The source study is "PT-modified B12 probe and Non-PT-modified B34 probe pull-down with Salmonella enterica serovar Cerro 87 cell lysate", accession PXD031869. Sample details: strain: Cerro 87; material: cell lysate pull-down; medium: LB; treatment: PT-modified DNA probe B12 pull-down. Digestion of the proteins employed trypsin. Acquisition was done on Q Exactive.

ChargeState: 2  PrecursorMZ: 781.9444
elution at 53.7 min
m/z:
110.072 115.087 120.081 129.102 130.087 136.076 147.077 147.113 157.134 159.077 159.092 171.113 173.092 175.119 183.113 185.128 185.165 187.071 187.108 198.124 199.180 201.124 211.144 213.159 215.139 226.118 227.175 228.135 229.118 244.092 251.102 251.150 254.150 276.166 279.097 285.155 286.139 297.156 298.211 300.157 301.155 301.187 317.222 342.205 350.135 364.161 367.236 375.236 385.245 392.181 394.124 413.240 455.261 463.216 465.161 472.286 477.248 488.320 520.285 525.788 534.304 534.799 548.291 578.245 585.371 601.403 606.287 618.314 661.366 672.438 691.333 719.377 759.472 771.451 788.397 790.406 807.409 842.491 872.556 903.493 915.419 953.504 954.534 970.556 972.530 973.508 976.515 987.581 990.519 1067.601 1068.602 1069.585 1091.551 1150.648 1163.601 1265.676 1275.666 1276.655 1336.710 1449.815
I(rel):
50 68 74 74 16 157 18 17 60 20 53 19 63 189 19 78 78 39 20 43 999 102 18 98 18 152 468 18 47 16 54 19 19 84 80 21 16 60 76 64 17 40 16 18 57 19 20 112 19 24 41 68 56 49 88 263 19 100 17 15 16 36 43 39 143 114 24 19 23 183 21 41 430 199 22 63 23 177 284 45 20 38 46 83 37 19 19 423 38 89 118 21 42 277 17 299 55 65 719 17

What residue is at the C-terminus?
Arginine, symbol R.

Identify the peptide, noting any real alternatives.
{"LIADYDLSALLVTR": "99%"}

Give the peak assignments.
a2 (199.180) | y12 (1336.710) | b2 (227.175) | y7 (759.472) | y9 (987.581) | y11 (1265.676) | y8 (872.556) | y10 (1150.648) | y1 (175.119) | y6 (672.438) | imm(Y) (136.076) | y5 (601.403) | y3 (375.236) | int(LS) (201.124) | y4 (488.320) | int(LV) (213.159) | int(ADYD) (465.161) | y2 (276.166) | y9-NH3 (970.556) | int(DY) (279.097) | int(LV-CO) (185.165) | int(IA) (185.128) | b3 (298.211) | b4 (413.240) | int(IAD) (300.157) | int(IA-CO) (157.134) | int(ADY) (350.135) | int(DY-CO) (251.102) | int(IADY) (463.216) | int(DL) (229.118) | int(DYD) (394.124) | int(AD) (187.071) | int(YDL) (392.181) | b6 (691.333) | int(SA) (159.077) | int(LS-H2O) (183.113) | a4 (385.245)

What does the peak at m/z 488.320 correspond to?
The peak at m/z 488.320 is assigned to y4, which represents the last 4 residues (LVTR), charge 1+.

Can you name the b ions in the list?
b2, b3, b4 and b6.